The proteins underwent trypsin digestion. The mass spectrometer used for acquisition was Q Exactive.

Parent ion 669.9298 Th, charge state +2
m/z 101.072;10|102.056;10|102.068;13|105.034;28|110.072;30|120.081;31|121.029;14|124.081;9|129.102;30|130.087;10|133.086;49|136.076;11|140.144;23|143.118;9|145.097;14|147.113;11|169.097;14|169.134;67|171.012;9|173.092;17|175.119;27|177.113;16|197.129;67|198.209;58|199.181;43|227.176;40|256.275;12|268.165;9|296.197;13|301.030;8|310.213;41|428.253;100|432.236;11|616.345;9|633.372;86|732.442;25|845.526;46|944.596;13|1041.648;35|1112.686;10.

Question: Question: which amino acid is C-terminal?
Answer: Arginine, R.

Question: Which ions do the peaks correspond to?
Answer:
175.119,y1
633.372,y5
732.442,y6
845.526,y7
944.596,y8
1041.648,y9
1112.686,y10
227.176,b2
616.345,y5-NH3
199.181,a2
268.165,internal APV
296.197,internal VPV
310.213,internal PVL
136.076,Y immonium

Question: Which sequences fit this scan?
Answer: LLAPVLVPVVYR 99%

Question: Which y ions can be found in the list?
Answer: y1, y5, y6, y7, y8, y9 and y10.

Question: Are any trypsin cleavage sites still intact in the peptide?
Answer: Count: 0.